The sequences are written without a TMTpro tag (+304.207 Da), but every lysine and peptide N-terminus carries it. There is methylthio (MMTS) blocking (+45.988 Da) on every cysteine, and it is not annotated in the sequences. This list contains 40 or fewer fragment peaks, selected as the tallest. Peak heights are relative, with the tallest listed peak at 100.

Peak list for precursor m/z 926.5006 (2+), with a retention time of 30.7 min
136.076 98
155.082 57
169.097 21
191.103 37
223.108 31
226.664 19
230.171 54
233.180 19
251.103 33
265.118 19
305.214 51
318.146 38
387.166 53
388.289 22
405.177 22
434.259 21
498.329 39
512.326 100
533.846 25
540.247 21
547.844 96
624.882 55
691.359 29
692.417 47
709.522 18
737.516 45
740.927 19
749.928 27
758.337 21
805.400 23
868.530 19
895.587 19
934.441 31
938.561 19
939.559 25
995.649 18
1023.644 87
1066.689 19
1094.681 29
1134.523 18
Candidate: KTGQAPGYSYTA
Confidence: 99%
Elemental formula: C71[13C]14H132N16[15N]4O25
Backbone bonds with an ion: 7 of 11
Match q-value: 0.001
From protein: Cytochrome c (CYCS, P99999)
Position in protein: 40-51
Neutral mass: 1850.987 Da
What each peak is: 191.103 [y2], 758.337 [y7], 737.516 [b1], 895.587 [b3], 1023.644 [b4], 1094.681 [b5], 624.882 [b7^2], 749.928 [b9^2], 740.927 [b9-18^2], 709.522 [a1], 995.649 [a4], 1066.689 [a5], 318.146 [PGY internal], 405.177 [PGYS internal], 136.076 [Imm-Y], 305.214 [whole tag]

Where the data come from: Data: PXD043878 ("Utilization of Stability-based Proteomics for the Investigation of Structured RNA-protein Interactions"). The specimen is from Homo sapiens. Conditions of this sample: strain: LNCaP; material: nuclear lysate. The protein sample was treated with trypsin for digestion. The spectra come from Orbitrap Exploris 480, and fragmentation was by HCD.